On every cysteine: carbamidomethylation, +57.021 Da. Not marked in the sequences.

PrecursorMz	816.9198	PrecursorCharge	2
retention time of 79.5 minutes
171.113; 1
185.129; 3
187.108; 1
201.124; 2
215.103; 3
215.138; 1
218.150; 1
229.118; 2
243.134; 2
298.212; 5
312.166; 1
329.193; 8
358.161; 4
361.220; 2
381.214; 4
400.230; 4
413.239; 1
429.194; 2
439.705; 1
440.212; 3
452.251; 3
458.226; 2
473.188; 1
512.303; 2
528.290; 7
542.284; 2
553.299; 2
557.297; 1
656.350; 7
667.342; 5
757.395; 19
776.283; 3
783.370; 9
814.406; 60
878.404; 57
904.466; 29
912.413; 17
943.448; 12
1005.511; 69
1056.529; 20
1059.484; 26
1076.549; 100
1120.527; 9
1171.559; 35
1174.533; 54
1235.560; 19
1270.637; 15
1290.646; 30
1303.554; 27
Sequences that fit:
1. GLATDVATFTQGAAPGR, 0.99
Mods: none; Molecular formula: C70H113N21O24; Theoretical neutral mass: 1631.8267 Da; Intensity explained: 42%; Bond coverage: 11 of 16; From protein: Perilipin-4 (PLIN4, Q96Q06); Neutral mass: 1631.825 Da
Annotated peaks:
mz,ion
171.113,b2
185.129,internal LA
187.108,internal DV-28
215.103,internal DV
312.166,y3-17
329.193,y3
400.230,y4
440.212,b5-18
458.226,b5
528.290,y6
557.297,b6
656.350,y7
757.395,y8
904.466,y9
1005.511,y10
1076.549,y11
1290.646,y13

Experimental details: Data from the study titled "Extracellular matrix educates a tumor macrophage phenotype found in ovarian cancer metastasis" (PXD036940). The sample under study is from Homo sapiens. Experimental condition: clinical group: ovarian cancer metastasis; extract: ECM enrichment, urea solubilization, trypsin digest. Proteolysis was carried out with trypsin. The instrument used was Q Exactive.